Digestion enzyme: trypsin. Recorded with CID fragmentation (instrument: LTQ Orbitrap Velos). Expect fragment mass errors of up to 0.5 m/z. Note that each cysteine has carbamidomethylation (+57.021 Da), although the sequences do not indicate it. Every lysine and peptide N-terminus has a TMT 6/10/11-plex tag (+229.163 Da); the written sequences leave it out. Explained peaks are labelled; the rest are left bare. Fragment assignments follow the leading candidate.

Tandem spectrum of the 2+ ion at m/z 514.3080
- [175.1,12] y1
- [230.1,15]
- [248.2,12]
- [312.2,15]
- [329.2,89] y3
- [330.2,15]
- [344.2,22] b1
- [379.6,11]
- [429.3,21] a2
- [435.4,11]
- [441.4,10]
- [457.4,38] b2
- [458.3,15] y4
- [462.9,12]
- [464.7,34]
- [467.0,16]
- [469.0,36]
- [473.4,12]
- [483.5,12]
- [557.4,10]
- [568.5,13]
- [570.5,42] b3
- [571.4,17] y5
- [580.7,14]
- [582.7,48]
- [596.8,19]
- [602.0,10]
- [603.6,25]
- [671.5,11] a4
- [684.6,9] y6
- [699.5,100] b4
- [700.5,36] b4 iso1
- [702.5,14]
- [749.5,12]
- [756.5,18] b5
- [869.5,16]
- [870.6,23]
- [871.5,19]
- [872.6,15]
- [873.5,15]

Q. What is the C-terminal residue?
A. Arginine, symbol R.

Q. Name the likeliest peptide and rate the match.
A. NILEGPR
Assignment confidence: very high

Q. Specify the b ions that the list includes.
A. b1, b2, b3, b4 and b5.